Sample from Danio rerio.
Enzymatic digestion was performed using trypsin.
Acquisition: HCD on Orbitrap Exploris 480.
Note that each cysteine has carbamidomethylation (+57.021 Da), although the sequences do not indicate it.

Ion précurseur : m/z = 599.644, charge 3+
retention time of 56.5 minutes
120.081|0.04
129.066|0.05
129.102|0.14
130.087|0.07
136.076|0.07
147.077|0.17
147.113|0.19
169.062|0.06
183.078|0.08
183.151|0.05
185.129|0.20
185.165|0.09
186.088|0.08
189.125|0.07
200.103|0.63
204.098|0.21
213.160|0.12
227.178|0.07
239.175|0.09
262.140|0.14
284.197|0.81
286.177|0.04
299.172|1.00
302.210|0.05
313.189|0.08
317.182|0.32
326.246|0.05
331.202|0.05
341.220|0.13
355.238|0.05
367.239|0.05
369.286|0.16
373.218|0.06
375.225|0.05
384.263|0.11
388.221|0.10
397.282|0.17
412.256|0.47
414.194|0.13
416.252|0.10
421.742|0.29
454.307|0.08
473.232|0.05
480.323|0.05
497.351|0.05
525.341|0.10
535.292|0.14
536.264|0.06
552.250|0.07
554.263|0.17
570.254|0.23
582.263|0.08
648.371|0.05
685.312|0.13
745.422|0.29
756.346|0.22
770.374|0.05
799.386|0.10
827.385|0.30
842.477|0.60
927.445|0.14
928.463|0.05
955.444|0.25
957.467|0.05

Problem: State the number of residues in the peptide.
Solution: Residue count: 17.

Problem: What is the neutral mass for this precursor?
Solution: From (m/z − 1.00728) × 3 we get 1795.910 Da.

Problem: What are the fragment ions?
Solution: 147.113 (y1+ +K), 331.202 (y3+ +PS), 388.221 (y4+ +G), 535.292 (y5+ +F), 648.371 (y6+ +I), 745.422 (y7+ +P), 373.218 (y7++), 842.477 (y8+ +P), 421.742 (y8++), 186.088 (b2+ +GQ), 473.232 (b4+ +MR), 685.312 (b6+ +PD), 756.346 (b7+ +A), 827.385 (b8+ +A), 414.194 (b8++), 955.444 (b9+ +Q), 129.102 (y1-H2O+), 130.087 (y1-NH3+), 313.189 (y3-H2O+), 169.062 (b2-NH3+), 799.386 (a8+), 927.445 (a9+), 120.081 (imm. F)

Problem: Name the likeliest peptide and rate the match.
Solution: {"GQMRPDAAQPPIFGPSK": "99%"}

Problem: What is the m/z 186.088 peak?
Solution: At m/z 186.088: b2+, corresponding to the first 2 residues (GQ), charge 1+.

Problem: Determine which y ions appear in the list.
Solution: y1, y3, y4, y5, y6, y7 and y8.

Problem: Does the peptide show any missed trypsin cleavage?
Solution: No missed cleavages.